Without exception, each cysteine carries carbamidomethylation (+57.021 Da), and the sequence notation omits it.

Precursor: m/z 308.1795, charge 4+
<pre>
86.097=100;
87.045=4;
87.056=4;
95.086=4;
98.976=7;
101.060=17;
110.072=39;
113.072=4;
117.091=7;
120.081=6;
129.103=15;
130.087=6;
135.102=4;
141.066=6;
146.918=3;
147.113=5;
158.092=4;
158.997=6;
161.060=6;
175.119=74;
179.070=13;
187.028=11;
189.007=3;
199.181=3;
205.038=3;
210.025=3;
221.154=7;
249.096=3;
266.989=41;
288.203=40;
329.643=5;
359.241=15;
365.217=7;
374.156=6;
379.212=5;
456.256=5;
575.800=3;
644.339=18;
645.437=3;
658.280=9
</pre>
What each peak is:
mz,ion
86.097,L/I immonium
87.056,N immonium
158.092,y1-NH3
175.119,y1
288.203,y2
359.241,y3
379.212,b6²⁺
456.256,y4-NH3
644.339,b5
Peptide: KREETLNALR
Match probability: 99%
Mods: none
Intensity explained: 51%
Cleavages seen: 5 of 9
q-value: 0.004
Measured neutral mass: 1228.689 Da
Order not shown by the fragments: K1-T5

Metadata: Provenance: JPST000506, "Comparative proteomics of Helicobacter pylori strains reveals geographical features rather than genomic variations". Recorded for this sample: organism: Helicobacter pylori. The enzyme used for digestion was trypsin.